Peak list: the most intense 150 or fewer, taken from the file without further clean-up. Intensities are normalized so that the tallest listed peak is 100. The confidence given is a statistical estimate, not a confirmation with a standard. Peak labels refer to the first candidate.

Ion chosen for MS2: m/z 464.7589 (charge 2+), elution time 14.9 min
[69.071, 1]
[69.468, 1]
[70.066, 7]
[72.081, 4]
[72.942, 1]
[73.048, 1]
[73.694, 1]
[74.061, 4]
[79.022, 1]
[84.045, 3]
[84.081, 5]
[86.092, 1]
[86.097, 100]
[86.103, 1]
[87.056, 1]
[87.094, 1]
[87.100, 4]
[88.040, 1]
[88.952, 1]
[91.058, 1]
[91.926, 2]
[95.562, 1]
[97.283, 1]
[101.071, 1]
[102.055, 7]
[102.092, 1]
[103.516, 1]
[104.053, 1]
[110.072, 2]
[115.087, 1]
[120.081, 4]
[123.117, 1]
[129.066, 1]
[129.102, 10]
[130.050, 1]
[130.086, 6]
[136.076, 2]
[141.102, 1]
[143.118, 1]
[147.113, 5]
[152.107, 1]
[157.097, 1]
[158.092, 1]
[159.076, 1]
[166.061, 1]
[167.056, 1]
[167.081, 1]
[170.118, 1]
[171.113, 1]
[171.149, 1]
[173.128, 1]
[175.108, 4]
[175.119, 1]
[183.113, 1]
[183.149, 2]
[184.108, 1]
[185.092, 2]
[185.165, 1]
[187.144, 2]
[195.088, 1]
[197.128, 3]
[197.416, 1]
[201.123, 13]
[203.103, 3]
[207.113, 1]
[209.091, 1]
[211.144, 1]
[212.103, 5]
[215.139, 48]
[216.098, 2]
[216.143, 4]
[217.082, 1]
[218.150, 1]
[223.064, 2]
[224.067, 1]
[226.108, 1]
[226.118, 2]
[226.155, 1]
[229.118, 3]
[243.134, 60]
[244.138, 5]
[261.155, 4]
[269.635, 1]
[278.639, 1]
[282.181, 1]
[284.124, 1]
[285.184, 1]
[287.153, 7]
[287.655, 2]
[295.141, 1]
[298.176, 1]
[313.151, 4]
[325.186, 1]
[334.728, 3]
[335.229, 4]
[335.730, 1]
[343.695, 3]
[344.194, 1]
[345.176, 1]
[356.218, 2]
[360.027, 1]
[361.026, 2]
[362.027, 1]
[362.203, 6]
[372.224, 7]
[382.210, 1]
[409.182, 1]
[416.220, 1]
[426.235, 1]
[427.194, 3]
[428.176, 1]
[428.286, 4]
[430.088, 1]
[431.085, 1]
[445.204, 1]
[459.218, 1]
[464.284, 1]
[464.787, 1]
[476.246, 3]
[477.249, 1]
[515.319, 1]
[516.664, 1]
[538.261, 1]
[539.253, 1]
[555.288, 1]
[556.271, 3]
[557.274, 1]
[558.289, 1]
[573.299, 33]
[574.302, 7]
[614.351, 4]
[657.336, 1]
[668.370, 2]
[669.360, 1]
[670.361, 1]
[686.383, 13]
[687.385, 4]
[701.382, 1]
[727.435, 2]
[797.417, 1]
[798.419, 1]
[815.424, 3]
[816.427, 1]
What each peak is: 147.113 = y1, 261.155 = y2, 362.203 = y3, 476.246 = y4, 573.299 = y5, 287.153 = y5^2, 686.383 = y6, 343.695 = y6^2, 815.424 = y7, 243.134 = b2, 356.218 = b3, 129.102 = y1-H2O, 130.086 = y1-NH3, 344.194 = y3-H2O, 345.176 = y3-NH3, 459.218 = y4-NH3, 555.288 = y5-H2O, 556.271 = y5-NH3, 278.639 = y5-NH3^2, 669.360 = y6-NH3, 797.417 = y7-H2O, 215.139 = a2, 183.149 = internal LP-CO, 184.108 = internal PN-CO, 211.144 = internal LP, 212.103 = internal PN, 216.098 = internal NT, 295.141 = internal PNT-H2O, 313.151 = internal PNT, 325.186 = internal LPN, 426.235 = internal LPNT, 427.194 = internal PNTN, 70.066 = P immonium, 74.061 = T immonium, 84.045 = E-H2O immonium, 84.081 = K-NH3 immonium, 86.097 = L/I immonium, 87.056 = N immonium, 102.055 = E immonium, 216.143 = a2 iso1, 244.138 = b2 iso1, 287.655 = y5^2 iso1, 477.249 = y4 iso1, 557.274 = y5-NH3 iso1, 574.302 = y5 iso1, 670.361 = y6-NH3 iso1, 687.385 = y6 iso1, 798.419 = y7-H2O iso1, 816.427 = y7 iso1
Leading candidate: LELPNTNK (prob. 99%)
Mods: none
Calculated mass: 927.5025 Da
Precursor mass error: +0.8 ppm
Matched intensity: 77%
Backbone bonds with an ion: 7 of 7
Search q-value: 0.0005
Organism: Acetivibrio thermocellus
Stretches of unproven order: none

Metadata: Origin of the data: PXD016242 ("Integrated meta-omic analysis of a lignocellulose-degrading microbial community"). Experimental condition: organism: SEM1b microbial consortium (Ruminiclostridium thermocellum, Coprothermobacter proteolyticus, Methanothermobacter thermautotrophicus and others); material: cells from culture; medium: spruce cellulose medium; time: 13 h. Digest: trypsin. Instrument: Q Exactive; fragmentation: HCD.